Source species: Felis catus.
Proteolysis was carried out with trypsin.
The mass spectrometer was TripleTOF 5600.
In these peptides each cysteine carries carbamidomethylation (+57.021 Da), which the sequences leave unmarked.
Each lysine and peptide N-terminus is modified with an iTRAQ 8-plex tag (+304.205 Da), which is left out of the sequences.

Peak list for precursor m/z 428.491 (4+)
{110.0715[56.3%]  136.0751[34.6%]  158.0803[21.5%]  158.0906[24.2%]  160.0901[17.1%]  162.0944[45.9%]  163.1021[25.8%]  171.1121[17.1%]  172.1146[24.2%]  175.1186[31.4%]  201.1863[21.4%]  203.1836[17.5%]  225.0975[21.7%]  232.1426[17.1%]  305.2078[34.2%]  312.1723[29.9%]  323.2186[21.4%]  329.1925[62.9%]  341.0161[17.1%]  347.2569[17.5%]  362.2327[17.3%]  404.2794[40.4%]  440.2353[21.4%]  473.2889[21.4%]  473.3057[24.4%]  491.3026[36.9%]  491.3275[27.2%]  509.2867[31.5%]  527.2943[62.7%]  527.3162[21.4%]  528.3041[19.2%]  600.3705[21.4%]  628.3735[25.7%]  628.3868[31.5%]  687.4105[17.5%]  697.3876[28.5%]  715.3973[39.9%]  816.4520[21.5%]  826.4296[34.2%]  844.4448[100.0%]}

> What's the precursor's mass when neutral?
1709.935 Da = 4 × (m/z − 1.00728).

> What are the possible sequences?
- VSHSELQVPTPGR (99%)

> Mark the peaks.
844.44: b5
329.19: y3
527.29: y5
110.07: imm(H)
404.28: b1
715.40: b4
826.43: b5-H2O
509.29: y5-H2O
175.12: y1
312.17: y3-NH3
697.39: b4-H2O
628.37: b3
473.31: b2-H2O
158.09: y1-NH3
225.10: SH internal
816.45: a5
600.37: a3
687.41: a4
232.14: y2

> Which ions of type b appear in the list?
b1, b3, b4 and b5.

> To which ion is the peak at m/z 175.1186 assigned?
Peak at m/z 175.1186, assigned y1: the last residue (R), charge 1+.